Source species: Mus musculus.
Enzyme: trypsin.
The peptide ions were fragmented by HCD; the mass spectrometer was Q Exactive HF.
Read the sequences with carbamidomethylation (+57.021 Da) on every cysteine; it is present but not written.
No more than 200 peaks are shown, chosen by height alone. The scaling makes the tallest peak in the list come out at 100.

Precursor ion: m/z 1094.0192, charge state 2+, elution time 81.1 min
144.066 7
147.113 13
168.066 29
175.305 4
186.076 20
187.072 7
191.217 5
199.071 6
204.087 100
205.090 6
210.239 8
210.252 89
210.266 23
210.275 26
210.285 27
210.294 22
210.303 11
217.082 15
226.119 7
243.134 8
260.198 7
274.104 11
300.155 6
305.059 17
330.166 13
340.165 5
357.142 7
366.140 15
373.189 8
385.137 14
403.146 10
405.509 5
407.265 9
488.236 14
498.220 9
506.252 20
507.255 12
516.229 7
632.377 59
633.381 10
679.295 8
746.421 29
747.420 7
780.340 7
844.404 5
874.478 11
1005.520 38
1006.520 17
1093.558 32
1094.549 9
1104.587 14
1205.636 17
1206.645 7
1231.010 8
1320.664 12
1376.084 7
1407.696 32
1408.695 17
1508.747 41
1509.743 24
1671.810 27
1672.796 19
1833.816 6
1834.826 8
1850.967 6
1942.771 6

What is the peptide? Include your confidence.
GESELYTSDTVMQNPQFIK
Estimated probability: 99%
Other contenders: none in contention

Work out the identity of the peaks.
{"147.113": "y1", "187.072": "b2", "199.071": "ES-H2O internal", "217.082": "ES internal", "226.119": "PQ internal", "243.134": "EL internal", "260.198": "y2", "274.104": "b3", "330.166": "SEL internal", "340.165": "QNP internal", "373.189": "PQF internal", "385.137": "b4-H2O", "403.146": "b4", "407.265": "y3", "488.236": "a5", "498.220": "b5-H2O", "516.229": "b5", "632.377": "y5", "633.381": "y5 M+1", "679.295": "b6", "746.421": "y6", "747.420": "y6 M+1", "780.340": "b7", "874.478": "y7", "1005.520": "y8", "1006.520": "y8 M+1", "1104.587": "y9", "1205.636": "y10", "1206.645": "y10 M+1", "1320.664": "y11", "1407.696": "y12", "1408.695": "y12 M+1", "1508.747": "y13", "1509.743": "y13 M+1", "1671.810": "y14"}

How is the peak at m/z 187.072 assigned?
The identity of the m/z 187.072 peak is b2: the first 2 residues (GE), charge 1+.

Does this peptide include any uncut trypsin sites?
It has none.

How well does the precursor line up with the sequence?
With a calculated m/z of 1094.0174, the error comes to +1.7 ppm.

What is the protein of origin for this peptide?
Semaphorin-7A (Sema7a, Q9QUR8), residues 206 to 224.